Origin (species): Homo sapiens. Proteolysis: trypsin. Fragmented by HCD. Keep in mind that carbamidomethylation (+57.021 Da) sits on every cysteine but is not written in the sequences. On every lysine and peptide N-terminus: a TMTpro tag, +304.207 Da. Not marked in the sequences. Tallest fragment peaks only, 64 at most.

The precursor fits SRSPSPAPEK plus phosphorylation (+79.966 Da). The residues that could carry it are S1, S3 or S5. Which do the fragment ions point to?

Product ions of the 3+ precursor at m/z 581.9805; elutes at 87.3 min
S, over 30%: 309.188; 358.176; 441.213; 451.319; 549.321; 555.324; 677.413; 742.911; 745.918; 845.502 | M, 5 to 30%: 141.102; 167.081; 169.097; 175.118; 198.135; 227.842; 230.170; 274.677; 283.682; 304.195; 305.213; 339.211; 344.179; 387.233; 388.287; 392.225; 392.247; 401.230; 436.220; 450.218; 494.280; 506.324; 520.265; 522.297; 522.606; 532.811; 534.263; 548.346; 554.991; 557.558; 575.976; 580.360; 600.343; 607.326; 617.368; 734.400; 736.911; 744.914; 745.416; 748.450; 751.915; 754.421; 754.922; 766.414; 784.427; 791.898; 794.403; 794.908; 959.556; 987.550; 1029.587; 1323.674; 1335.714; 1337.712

When tested against b2 2+ at 274.677, b1 at 392.247 and b2 at 548.346, the placement at S3 holds and the placement at S1 does not. Agreement with b3 2+ at 358.176 and y7 at 1029.587 is found for S3 but not for S5. The site is S3: SRS[+79.9663]PSPAPEK.

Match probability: 99%
Fragment assignments: 141.102: int. PA-CO; 169.097: int. PA; 274.677: b2 2+; 305.213: cleaved tag; 309.188: b3-H3PO4 2+; 339.211: y3 2+; 358.176: b3 2+; 392.247: b1; 401.230: b5-H3PO4 2+; 441.213: b5-H2O 2+; 450.218: b5 2+; 451.319: y1; 534.263: b7 2+; 548.346: b2; 549.321: precursor-H3PO4 3+; 575.976: precursor-H2O 3+; 580.360: y2; 617.368: b3-H3PO4; 677.413: y3; 748.450: y4; 845.502: y5; 1029.587: y7